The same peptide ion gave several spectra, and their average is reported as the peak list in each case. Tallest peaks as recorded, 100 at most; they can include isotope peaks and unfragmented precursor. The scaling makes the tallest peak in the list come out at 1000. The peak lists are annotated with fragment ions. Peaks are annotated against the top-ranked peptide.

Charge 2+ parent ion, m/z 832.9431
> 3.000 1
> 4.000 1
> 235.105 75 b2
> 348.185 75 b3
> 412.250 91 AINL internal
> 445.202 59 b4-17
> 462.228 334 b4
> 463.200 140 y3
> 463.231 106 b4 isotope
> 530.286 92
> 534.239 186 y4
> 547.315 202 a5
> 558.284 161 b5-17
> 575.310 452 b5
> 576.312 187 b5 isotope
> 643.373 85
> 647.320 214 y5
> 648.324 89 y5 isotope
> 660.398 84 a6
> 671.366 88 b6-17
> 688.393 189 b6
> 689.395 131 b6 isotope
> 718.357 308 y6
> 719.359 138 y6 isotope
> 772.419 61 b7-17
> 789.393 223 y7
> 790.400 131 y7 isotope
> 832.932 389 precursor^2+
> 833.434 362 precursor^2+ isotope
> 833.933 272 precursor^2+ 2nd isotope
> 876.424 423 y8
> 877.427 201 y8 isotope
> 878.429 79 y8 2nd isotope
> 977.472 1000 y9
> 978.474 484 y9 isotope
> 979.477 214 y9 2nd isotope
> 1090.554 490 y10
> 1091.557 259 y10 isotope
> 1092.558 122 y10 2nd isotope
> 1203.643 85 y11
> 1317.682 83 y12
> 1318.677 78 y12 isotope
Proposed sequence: YAINLITSAALAC[+57.0215]QR (high, 99%)
Chemical formula: C72H121N21O22S | Monoisotopic mass: 1663.8716 Da

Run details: The sample was sourced from Zea mays. Fragmentation method: CID.